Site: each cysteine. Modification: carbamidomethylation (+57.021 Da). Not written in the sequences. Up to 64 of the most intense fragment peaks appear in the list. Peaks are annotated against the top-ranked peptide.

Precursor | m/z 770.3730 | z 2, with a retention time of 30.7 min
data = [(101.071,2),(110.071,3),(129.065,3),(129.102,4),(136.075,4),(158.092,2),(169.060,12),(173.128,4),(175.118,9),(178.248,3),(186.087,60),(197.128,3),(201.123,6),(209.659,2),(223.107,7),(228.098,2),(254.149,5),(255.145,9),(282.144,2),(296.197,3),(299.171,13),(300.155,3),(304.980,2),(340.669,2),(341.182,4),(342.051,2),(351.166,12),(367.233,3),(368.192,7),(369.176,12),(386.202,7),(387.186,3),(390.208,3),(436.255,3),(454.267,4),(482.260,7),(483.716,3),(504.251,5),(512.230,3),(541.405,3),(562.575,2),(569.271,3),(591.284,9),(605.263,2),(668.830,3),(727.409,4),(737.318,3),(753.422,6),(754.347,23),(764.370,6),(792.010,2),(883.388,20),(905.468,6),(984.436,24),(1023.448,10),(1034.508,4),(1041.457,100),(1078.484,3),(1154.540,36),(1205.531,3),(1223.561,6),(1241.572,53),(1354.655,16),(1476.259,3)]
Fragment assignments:
| m/z | ion |
|---|---|
| 1041.457 | y9+ |
| 186.087 | b2+ |
| 1241.572 | y11+ |
| 1154.540 | y10+ |
| 984.436 | y8+ |
| 754.347 | y6+ |
| 883.388 | y7+ |
| 1354.655 | y12+ |
| 299.171 | b3+ |
| 369.176 | b4-NH3+ |
| 169.060 | b2-NH3+ |
| 1023.448 | y9-H2O+ |
| 591.284 | y5+ |
| 175.118 | y1+ |
| 368.192 | b4-H2O+ |
| 386.202 | b4+ |
| 482.260 | b5-NH3+ |
| 1223.561 | y11-H2O+ |
| 201.123 | int(LS) |
| 504.251 | y4+ |
| 173.128 | int(LS-CO) |
| 136.075 | imm. Y |
| 390.208 | y3+ |
| 512.230 | y9-H2O++ |
| 483.716 | y8-H2O++ |
| 737.318 | y6-NH3+ |
| 668.830 | y12-H2O++ |
| 282.144 | b3-NH3+ |
| 101.071 | imm. Q |
| 158.092 | a2+ |
Possible peptides: {"GQLSLGTEYSNSQR": "99%"}
Modifications: none
Formula: C63H102N20O25
Error: -0.7 ppm
Share of listed intensity explained: 78%
Bonds covered: 11 of 13
Stretches of unproven order: G1-Q2, S12-Q13

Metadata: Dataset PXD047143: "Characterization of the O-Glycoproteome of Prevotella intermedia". Taxonomy: Prevotella intermedia ATCC 25611 = DSM 20706. Experimental condition: strain: ATCC 25611. The digestion used trypsin. The mass spectrometer was Orbitrap Fusion Lumos.